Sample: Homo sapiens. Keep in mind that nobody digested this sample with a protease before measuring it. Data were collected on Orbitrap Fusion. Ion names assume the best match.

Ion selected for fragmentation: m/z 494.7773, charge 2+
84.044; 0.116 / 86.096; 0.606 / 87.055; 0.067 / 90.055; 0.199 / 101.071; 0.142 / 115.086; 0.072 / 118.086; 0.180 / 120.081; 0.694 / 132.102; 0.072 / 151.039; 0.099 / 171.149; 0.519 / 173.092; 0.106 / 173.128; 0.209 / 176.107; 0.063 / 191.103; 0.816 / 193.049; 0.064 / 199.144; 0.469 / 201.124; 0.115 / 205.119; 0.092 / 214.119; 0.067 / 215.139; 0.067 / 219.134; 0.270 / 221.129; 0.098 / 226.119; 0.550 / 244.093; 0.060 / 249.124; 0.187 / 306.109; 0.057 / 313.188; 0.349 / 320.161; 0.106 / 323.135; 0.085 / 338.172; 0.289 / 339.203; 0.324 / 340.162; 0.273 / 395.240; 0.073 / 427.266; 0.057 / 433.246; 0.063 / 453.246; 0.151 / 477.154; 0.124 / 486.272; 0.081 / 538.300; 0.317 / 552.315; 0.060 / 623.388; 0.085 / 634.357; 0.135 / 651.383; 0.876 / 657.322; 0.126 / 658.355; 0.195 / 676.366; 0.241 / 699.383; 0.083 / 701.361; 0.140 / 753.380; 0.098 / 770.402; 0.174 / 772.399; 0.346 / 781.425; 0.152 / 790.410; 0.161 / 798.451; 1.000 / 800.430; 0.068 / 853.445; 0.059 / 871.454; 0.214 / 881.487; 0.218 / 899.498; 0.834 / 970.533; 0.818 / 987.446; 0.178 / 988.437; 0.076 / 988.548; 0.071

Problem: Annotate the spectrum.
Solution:
90.055 y1 +A
191.103 y2 +T
338.172 y3 +F
676.366 y6 +PQI
790.410 y7 +N
199.144 b2 +VV
313.188 b3 +N
538.300 b5 +PQ
651.383 b6 +I
798.451 b7 +F
899.498 b8 +T
173.092 y2-H2O
320.161 y3-H2O
433.246 y4-H2O
658.355 y6-H2O
772.399 y7-H2O
634.357 b6-NH3
781.425 b7-NH3
881.487 b8-H2O
171.149 a2
623.388 a6
988.548 parent
214.119 int VN
221.129 int FT-CO
226.119 int PQ
249.124 int FT
339.203 int PQI
340.162 int NPQ
453.246 int NPQI
486.272 int PQIF
84.044 imm. Q-NH3
86.096 imm. L/I
87.055 imm. N
101.071 imm. Q
120.081 imm. F

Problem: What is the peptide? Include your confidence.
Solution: VVNPQIFTA (very strong)

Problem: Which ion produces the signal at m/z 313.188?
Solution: m/z 313.188 corresponds to b3, i.e. the first 3 residues (VVN), charge 1+.

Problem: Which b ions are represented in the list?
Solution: b2, b3, b5, b6, b7 and b8.